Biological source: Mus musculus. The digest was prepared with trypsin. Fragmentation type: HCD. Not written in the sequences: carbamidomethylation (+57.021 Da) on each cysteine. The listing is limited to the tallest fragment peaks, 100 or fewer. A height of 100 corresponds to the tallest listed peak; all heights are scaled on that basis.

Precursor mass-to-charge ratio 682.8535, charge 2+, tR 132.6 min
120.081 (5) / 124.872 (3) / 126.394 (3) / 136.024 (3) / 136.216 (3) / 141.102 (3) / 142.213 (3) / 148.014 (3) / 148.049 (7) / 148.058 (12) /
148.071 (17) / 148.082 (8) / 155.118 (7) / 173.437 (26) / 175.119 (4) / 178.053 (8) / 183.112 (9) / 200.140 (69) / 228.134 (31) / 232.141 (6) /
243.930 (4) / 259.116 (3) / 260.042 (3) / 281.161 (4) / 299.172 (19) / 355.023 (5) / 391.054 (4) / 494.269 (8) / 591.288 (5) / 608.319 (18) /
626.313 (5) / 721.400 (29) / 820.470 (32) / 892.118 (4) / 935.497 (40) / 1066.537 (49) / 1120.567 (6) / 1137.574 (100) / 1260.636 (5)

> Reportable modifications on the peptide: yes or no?
None.

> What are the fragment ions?
175.119 y1
232.141 y2
494.269 y4
608.319 y5
721.400 y6
820.470 y7
935.497 y8
1066.537 y9
1137.574 y10
228.134 b2
299.172 b3
591.288 y5-NH3
281.161 b3-H2O
200.140 a2

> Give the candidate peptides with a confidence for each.
NIAMDVLNYVGR (99%)

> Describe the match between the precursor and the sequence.
The deviation from the calculated m/z of 682.8532 is +0.5 ppm.